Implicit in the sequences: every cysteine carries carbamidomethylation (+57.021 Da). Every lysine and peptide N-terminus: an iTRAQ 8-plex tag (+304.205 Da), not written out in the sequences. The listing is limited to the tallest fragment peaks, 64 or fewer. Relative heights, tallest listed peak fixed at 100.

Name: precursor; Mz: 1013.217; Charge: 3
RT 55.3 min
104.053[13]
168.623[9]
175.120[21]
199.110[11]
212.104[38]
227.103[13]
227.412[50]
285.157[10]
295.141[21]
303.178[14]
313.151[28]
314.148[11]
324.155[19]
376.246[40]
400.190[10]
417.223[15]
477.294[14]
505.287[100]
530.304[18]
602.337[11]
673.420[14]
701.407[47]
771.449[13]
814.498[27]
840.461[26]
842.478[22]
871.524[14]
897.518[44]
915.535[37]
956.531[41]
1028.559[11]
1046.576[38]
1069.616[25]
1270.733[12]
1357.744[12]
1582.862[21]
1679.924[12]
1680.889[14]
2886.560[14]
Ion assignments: 175.120 y1, 303.178 y2, 417.223 y3, 530.304 y4, 771.449 y6, 842.478 y7, 956.531 y8, 1069.616 y9, 1582.862 y14, 1679.924 y15, 840.461 y15(2+), 376.246 b1, 505.287 b2, 602.337 b3, 701.407 b4, 814.498 b5, 915.535 b6, 1046.576 b7, 400.190 y3-NH3, 897.518 b6-H2O, 1028.559 b7-H2O, 477.294 a2, 673.420 a4, 199.110 int(TP), 212.104 int(PN), 227.103 int(EP), 295.141 int(PNT-H2O), 313.151 int(PNT), 314.148 int(NAQ), 324.155 int(PPE), 104.053 immonium M
Rank 1: AEPVLTMPNTPPESSLLNAQILNQR (confident)
PTMs: only the fixed ones; Chemical formula: C125[13C]7H221N36[15N]O42S; Backbone bonds with an ion: 17 of 24

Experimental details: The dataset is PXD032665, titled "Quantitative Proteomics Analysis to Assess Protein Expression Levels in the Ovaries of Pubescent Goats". Species of origin: Capra hircus. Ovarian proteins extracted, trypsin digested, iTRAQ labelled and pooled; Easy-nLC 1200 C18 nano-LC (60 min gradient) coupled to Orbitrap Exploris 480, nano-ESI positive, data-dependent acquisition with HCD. Recorded for this sample: strain: Anhui white goat; material: ovary; itraq mix: prepubertal and pubertal ovaries. Protein digestion was performed with trypsin.